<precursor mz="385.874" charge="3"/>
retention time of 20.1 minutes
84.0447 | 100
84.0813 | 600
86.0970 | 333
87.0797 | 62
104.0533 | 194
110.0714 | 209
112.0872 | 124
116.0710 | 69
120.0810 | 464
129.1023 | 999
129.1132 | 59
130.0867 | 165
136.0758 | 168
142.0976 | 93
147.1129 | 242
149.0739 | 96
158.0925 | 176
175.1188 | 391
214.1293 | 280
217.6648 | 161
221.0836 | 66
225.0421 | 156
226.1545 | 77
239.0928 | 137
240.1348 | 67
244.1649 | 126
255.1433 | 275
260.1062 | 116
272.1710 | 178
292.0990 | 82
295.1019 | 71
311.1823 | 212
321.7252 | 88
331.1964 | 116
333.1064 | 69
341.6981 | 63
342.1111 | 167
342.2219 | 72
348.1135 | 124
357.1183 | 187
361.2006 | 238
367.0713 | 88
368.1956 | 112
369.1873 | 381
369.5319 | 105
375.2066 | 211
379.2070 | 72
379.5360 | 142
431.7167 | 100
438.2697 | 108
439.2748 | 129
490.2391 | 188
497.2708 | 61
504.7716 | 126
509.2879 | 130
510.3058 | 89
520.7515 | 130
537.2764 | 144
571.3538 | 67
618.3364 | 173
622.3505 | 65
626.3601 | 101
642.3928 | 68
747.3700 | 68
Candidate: FKEEYKSPK - probable, 90%
PTMs: none | Explained intensity: 32% | Bonds covered: 5 of 8 | Neutral mass: 1154.600 Da
Explained peaks: imm. E-H2O = 84.0447, imm. K-NH3 = 84.0813, imm. F = 120.0810, y1-H2O = 129.1023, y1-NH3 = 130.0867, imm. Y = 136.0758, y1 = 147.1129, y2-H2O = 226.1545, y2 = 244.1649, y3 = 331.1964, y7-H2O²⁺ = 431.7167, y8²⁺ = 504.7716, y5 = 622.3505

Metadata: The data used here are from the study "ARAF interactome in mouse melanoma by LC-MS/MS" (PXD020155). Sample species: Mus musculus. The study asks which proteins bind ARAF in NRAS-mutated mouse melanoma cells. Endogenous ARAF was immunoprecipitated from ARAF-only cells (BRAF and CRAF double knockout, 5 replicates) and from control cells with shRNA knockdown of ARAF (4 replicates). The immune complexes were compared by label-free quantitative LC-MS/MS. Sample details: strain: NRAS-mutated mouse melanoma cells; material: cultured melanoma cells; medium: HAM F-12 with 10% fetal bovine serum; extract: anti-ARAF immunoprecipitation, on-bead tryptic digest. enzyme=trypsin. Fragment spectra were generated by HCD and measured on Q Exactive HF-X.